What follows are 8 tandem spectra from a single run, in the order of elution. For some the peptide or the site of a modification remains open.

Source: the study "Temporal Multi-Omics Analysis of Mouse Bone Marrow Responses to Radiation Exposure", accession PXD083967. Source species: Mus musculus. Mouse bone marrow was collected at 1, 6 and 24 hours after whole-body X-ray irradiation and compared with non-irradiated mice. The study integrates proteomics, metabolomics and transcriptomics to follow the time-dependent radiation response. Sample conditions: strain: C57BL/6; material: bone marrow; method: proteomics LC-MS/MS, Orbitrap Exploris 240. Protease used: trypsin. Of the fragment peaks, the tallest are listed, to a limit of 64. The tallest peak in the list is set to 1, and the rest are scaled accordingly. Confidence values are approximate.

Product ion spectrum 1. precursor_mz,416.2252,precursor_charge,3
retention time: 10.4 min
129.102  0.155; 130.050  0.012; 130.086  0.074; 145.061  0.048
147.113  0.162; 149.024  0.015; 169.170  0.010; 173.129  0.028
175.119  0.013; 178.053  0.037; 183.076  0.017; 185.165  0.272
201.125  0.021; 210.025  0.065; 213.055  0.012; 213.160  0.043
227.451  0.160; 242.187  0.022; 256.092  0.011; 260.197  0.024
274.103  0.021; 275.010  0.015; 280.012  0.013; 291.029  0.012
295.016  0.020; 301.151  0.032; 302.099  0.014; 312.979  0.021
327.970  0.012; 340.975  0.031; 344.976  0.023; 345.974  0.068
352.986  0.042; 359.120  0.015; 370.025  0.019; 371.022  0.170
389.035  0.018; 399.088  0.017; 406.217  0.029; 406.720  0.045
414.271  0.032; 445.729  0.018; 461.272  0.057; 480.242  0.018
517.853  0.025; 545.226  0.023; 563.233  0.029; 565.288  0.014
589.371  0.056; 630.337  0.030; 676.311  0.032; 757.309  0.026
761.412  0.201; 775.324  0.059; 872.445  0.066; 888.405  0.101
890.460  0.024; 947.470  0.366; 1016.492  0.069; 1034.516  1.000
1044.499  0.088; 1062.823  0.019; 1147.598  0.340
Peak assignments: {"129.102": "y1-H2O", "130.086": "y1-NH3", "145.061": "internal-SG", "147.113": "y1", "173.129": "internal-LS-CO", "185.165": "a2", "201.125": "internal-LS", "213.160": "b2", "242.187": "y2-H2O", "256.092": "internal-SGE-H2O", "260.197": "y2", "274.103": "internal-SGE", "301.151": "internal-D(cam)K", "302.099": "internal-ED(cam)", "359.120": "internal-GED(cam)", "445.729": "y7^2", "461.272": "y4", "589.371": "y5", "761.412": "y6", "872.445": "y7-H2O", "890.460": "y7", "947.470": "y8", "1016.492": "y9-H2O", "1034.516": "y9", "1147.598": "y10"}
Likeliest peptide: VLSGED(cam)KSNIK
How sure: fair, 70%
Measured neutral mass: 1245.654 Da

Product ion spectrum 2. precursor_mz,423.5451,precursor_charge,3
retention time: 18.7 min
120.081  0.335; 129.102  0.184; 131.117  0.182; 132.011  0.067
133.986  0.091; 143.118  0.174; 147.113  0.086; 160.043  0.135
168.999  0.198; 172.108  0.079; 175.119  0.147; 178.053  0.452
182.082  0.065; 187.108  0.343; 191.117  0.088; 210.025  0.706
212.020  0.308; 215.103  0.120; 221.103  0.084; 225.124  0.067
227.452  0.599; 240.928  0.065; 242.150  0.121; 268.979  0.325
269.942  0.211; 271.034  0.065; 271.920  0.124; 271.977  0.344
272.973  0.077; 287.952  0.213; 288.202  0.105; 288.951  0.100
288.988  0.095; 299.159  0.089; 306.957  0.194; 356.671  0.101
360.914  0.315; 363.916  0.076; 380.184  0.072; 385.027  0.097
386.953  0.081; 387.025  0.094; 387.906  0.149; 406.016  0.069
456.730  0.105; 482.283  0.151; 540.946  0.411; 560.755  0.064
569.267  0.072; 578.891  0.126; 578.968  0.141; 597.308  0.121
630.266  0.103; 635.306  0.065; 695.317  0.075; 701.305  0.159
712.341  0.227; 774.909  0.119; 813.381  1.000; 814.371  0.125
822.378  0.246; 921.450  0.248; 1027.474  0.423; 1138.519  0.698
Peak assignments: {"175.119": "y1", "225.124": "b2-NH3", "242.150": "b2", "288.202": "y2", "299.159": "y4^2", "356.671": "y5^2", "456.730": "y7^2", "482.283": "y3", "569.267": "y9-H2O^2", "597.308": "y4", "695.317": "y5-NH3", "712.341": "y5", "813.381": "y6", "1027.474": "y8", "1138.519": "y9-NH3"}
Likeliest peptide: LQDVTDDH(cam)IR
How sure: fair, 75%
Measured neutral mass: 1267.613 Da

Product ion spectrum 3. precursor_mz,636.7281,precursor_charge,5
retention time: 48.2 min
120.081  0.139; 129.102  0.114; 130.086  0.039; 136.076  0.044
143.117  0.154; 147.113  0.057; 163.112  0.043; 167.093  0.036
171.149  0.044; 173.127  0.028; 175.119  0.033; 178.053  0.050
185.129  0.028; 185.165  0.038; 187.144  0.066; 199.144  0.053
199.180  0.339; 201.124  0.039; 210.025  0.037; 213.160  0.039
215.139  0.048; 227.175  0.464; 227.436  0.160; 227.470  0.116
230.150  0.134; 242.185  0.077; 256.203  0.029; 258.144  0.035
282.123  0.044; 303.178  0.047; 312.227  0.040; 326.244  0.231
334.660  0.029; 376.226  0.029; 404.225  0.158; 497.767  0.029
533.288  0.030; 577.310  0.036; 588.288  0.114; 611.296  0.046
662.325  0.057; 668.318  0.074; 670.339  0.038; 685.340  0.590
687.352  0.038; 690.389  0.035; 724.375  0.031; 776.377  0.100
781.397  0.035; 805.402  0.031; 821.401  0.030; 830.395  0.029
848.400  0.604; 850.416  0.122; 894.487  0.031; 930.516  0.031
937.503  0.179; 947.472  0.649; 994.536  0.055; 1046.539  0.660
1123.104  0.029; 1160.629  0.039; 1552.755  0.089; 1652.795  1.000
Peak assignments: {"136.076": "Y immonium", "175.119": "y1", "187.144": "a2", "215.139": "b2", "303.178": "y2", "497.767": "y8-H2O^2", "937.503": "b9", "994.536": "b10", "1160.629": "b12-H2O"}
Likeliest peptide: ITTIQGPEPGALQ(deam)EYEQVLVSTREHVQR
How sure: speculative, 10%
Also possible: ITTIQGPEPGALQEYEQ(deam)VLVSTREHVQR (speculative, 10%); ITTIQGPEPGALQEYEQVLVSTREHVQR at M+1 (speculative, 5%)
Measured neutral mass: 3178.604 Da

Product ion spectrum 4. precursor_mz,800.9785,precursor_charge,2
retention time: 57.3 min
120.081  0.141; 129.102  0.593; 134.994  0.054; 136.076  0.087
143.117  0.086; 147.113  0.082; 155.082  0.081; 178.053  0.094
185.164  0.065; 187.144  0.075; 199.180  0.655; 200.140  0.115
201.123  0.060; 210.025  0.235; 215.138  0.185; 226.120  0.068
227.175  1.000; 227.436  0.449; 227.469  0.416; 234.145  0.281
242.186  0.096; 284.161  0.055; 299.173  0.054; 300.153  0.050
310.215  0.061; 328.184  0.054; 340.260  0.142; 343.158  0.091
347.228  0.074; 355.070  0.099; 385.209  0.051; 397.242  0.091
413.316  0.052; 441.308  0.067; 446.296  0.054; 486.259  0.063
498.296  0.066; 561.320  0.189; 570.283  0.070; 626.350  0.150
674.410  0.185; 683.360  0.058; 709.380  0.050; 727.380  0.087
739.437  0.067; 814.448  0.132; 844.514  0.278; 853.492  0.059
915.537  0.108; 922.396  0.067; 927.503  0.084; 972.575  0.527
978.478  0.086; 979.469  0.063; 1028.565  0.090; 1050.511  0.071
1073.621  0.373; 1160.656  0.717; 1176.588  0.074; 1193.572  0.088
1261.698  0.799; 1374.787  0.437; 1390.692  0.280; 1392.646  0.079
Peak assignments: {"187.144": "internal-LT-CO", "199.180": "a2", "215.138": "internal-LT", "227.175": "b2", "234.145": "y2", "242.186": "internal-IK", "299.173": "internal-GAGI", "340.260": "b3", "347.228": "y3", "441.308": "b4", "446.296": "y4", "561.320": "y5", "674.410": "y6", "739.437": "b8-H2O", "844.514": "y8", "972.575": "y10", "1073.621": "y11", "1160.656": "y12", "1261.698": "y13", "1374.787": "y14"}
Likeliest peptide: LLLTSTGAGIIDVIKS
How sure: firm, 99%
Elemental formula: C72H129N17O23
Calculated mass: 1599.9447 Da
Explained intensity: 55%
Bonds covered: 11 of 15
Measured neutral mass: 1599.942 Da
Termini: one end was not made by the enzyme
Residues whose order the peaks leave open: G7-A8, G9-I10, K15-S16

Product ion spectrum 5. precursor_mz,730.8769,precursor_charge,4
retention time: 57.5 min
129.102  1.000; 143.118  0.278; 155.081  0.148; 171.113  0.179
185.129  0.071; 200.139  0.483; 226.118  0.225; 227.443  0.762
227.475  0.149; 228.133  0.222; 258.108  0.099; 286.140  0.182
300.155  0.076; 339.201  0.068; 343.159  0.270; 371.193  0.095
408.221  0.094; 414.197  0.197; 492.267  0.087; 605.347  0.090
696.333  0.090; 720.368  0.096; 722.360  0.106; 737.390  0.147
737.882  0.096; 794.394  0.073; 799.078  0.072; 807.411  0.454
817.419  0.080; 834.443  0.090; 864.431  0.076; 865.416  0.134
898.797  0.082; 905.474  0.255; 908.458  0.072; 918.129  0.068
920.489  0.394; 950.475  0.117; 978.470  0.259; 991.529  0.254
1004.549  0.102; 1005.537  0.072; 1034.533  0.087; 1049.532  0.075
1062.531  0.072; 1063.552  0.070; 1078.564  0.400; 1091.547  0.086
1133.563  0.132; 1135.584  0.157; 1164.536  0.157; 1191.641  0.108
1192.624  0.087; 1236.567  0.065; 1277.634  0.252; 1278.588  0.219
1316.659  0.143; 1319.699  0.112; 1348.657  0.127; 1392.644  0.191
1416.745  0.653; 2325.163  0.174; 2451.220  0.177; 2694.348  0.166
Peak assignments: {"129.102": "a1", "155.081": "internal-PG", "185.129": "internal-AL", "200.139": "a2", "226.118": "internal-PGA", "228.133": "b2", "258.108": "internal-ADA", "300.155": "internal-DAL", "339.201": "internal-LPGA", "343.159": "b3", "371.193": "internal-ADAL", "414.197": "b4", "492.267": "y4", "605.347": "y5", "696.333": "b14^2", "720.368": "y6", "807.411": "y7", "865.416": "b18^2", "920.489": "y8", "991.529": "y9", "1005.537": "y19^2", "1078.564": "y10", "1191.641": "y11", "1319.699": "y13", "1416.745": "y14"}
Likeliest peptide: (cam)-VADALANAAGHLDDLPGALSALSDLHAHK
How sure: speculative, 30%
Also possible: VAD(cam)ALANAAGHLDDLPGALSALSDLHAHK (speculative, 30%)
Measured neutral mass: 2919.478 Da

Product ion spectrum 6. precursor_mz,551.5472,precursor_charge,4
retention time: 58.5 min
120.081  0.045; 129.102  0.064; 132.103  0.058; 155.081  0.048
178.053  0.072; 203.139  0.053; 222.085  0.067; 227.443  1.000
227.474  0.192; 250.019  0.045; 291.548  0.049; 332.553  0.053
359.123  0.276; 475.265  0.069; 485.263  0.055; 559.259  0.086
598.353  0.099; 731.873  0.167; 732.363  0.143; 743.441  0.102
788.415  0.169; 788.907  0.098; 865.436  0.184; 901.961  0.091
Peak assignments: {"132.103": "y1", "203.139": "y2", "485.263": "b5", "598.353": "b6", "731.873": "b15^2", "788.415": "b16^2", "865.436": "b18^2"}
Likeliest peptide: KVADALANAAGHLDDLPGALSAL
How sure: good, 90%
Elemental formula: C96H159N27O32
Calculated mass: 2202.1644 Da
Explained intensity: 24%
Bonds covered: 7 of 22
Measured neutral mass: 2202.160 Da
Termini: one end was not made by the enzyme
Residues whose order the peaks leave open: K1-A5, A7-D15, P17-G18, A19-S21

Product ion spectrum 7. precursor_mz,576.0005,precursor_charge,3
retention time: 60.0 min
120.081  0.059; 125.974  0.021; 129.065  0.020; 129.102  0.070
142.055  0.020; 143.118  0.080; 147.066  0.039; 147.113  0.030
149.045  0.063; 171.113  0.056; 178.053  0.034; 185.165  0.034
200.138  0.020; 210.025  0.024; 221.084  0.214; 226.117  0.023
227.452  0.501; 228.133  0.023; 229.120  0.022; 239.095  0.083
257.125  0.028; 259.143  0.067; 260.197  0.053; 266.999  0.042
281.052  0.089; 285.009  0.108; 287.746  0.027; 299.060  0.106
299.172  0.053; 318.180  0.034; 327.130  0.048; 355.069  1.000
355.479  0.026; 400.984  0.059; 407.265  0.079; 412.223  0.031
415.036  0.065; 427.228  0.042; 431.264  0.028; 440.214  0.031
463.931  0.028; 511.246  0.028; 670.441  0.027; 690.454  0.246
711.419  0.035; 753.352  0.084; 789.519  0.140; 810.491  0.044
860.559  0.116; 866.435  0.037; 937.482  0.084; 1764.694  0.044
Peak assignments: {"120.081": "F immonium", "129.102": "y1-H2O", "143.118": "a2", "147.113": "y1", "171.113": "b2", "260.197": "y2", "299.172": "b3", "318.180": "internal-GIF", "327.130": "internal-PD(cam)G", "407.265": "y3", "427.228": "b4", "431.264": "internal-LGIF", "440.214": "internal-PD(cam)GL", "690.454": "y6", "753.352": "b7", "789.519": "y7", "860.559": "y8", "866.435": "b8"}
Likeliest peptide: AVQQPD(cam)GLAVLGIFLK
How sure: fair, 70%
Measured neutral mass: 1724.980 Da

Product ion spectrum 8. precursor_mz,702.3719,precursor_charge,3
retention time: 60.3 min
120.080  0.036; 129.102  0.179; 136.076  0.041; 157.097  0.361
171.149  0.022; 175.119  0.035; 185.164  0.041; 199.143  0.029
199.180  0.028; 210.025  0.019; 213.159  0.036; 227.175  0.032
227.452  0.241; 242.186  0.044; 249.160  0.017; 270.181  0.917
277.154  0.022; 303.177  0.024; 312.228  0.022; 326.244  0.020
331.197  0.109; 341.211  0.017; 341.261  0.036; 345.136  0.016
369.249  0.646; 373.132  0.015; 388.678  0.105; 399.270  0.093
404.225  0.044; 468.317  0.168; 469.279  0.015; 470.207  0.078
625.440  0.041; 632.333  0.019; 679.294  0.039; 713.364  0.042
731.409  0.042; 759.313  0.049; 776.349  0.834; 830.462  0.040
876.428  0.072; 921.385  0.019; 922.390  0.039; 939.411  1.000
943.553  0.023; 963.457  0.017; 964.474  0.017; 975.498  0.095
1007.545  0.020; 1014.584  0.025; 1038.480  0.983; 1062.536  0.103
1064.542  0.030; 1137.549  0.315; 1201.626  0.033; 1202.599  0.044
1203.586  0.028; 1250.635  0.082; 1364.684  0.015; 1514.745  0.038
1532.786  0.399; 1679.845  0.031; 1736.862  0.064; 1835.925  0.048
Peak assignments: {"120.080": "F immonium", "129.102": "a1", "136.076": "Y immonium", "157.097": "b1", "242.186": "a2", "270.181": "b2", "331.197": "y3", "369.249": "b3", "1007.545": "y9", "1201.626": "y11", "1364.684": "y12", "1514.745": "y14-H2O", "1532.786": "y14", "1679.845": "y15", "1736.862": "y16", "1835.925": "y17"}
Likeliest peptide: (carb)-LIVGFPAYGHTFILSDPSK
How sure: good, 90%
Elemental formula: C100H149N23O27
Calculated mass: 2104.0993 Da
Explained intensity: 37%
Bonds covered: 9 of 18
Measured neutral mass: 2104.094 Da
Residues whose order the peaks leave open: P6-A7, G9-H10, T11-D16, P17-K19